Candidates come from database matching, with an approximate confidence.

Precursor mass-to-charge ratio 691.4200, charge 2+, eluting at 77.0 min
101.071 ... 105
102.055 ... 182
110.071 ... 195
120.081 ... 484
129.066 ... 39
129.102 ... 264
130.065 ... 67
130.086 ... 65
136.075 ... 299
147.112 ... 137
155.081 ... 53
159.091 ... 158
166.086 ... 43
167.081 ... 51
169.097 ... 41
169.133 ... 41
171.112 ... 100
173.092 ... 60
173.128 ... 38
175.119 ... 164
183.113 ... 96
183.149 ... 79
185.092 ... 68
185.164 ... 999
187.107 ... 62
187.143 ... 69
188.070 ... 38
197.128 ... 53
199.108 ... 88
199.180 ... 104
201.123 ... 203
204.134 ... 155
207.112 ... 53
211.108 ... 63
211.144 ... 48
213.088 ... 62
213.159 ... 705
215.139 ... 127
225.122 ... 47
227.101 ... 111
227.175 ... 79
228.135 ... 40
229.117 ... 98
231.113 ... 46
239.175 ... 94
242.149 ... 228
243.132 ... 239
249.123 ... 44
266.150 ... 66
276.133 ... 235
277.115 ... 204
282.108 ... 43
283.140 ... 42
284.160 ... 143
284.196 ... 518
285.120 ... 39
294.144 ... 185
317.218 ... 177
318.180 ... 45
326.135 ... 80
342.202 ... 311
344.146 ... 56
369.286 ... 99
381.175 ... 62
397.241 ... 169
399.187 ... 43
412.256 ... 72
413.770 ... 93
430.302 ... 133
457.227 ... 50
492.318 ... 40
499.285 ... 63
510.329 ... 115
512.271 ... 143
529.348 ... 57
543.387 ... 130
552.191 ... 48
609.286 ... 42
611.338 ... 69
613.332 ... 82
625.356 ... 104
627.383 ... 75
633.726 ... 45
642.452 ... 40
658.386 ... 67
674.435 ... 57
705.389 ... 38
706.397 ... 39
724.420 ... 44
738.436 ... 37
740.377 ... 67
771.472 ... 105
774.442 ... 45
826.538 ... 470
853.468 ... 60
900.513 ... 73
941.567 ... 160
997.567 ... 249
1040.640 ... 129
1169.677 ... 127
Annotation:
* 147.112 = y1 +K
* 204.134 = y2 +G
* 317.218 = y3 +L
* 430.302 = y4 +I
* 543.387 = y5 +L
* 642.452 = y6 +V
* 826.538 = y8 +PS
* 413.770 = y8^2
* 941.567 = y9 +D
* 1040.640 = y10 +V
* 1169.677 = y11 +E
* 213.159 = b2 +VL
* 342.202 = b3 +E
* 740.377 = b7
* 129.102 = y1-H2O
* 130.086 = y1-NH3
* 187.107 = y2-NH3
* 185.164 = a2
* 266.150 = internal PSV-H2O
* 284.160 = internal PSV
* 284.196 = internal ILG
* 326.135 = internal EVD-H2O
* 344.146 = internal EVD
* 397.241 = internal PSVL
* 399.187 = internal VDPS
* 457.227 = internal LEVD
* 510.329 = internal PSVLI
* 102.055 = immonium E
Sequence: VLEVDPSVLILGK, very strong
Modified residues: none | Chemical formula: C64H112N14O19 | Monoisotopic mass: 1380.8228 Da | Share of listed intensity explained: 46% | Source protein: Cystathionine beta-synthase (Cbs, Q9VRD9) | Residues: 471-483 | Organism: Drosophila melanogaster | Precursor neutral mass: 1380.825 Da

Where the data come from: The sample originates from Drosophila melanogaster. Digest: trypsin. Instrument: Q Exactive (fragmentation by HCD).